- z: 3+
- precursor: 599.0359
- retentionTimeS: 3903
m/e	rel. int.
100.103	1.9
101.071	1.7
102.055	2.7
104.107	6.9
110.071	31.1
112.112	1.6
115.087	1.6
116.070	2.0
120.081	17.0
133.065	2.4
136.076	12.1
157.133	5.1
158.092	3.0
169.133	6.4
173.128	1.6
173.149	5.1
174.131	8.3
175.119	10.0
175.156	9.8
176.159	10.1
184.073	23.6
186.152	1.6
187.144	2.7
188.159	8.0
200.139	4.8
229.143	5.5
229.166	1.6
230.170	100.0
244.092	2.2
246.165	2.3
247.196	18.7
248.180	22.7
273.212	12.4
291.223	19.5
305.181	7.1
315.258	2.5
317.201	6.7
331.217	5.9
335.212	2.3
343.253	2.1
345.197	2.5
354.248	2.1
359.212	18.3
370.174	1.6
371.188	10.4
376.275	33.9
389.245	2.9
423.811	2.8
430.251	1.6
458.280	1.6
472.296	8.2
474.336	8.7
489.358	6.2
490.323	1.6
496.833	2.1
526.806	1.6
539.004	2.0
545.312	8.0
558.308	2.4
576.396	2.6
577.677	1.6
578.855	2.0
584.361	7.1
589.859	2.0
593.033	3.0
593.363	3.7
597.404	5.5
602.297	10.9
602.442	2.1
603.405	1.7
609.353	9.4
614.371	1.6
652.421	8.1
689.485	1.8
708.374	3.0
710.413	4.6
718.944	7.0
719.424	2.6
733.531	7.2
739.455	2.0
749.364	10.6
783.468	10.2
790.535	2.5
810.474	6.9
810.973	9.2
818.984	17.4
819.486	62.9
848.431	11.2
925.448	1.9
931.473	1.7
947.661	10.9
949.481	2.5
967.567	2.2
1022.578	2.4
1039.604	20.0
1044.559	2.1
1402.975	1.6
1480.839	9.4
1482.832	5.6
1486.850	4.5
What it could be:
- [TMT6plex]-ENEFVTIK[TMT6plex]K[TMT6plex]	possible, 60%
- [TMT6plex]-ENEFVTLK[TMT6plex]K[TMT6plex]	possible, 40%
Leucine and isoleucine cannot be told apart here.
Precursor neutral mass: 1794.086 Da
Labelled peaks (first sequence): 102.055 -> imm. E; 120.081 -> imm. F; 230.170 -> whole tag; 331.217 -> a1; 359.212 -> b1; 376.275 -> y1; 423.811 -> y3²⁺; 474.336 -> y4²⁺; 593.033 -> prec-H2O³⁺; 593.363 -> prec-NH3³⁺; 597.404 -> y6²⁺; 602.297 -> b3; 710.413 -> b8²⁺; 718.944 -> y8²⁺; 733.531 -> y2; 749.364 -> b4; 848.431 -> b5; 931.473 -> b6-H2O; 947.661 -> y4; 949.481 -> b6; 1044.559 -> b7-H2O

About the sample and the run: The sample analysed here came from Plasmodium falciparum. Sample details: material: schizont-infected erythrocytes; genotype: PfAIP-2xFKBP-GFP with mCherry-FRB-BirA* ligase; extract: streptavidin enrichment of biotinylated proteins; method: TMT labelling, nanoLC-MS/MS Q Exactive Plus, positive DDA; mixed samples: rapalog-treated and untreated. The protein sample was treated with trypsin for digestion.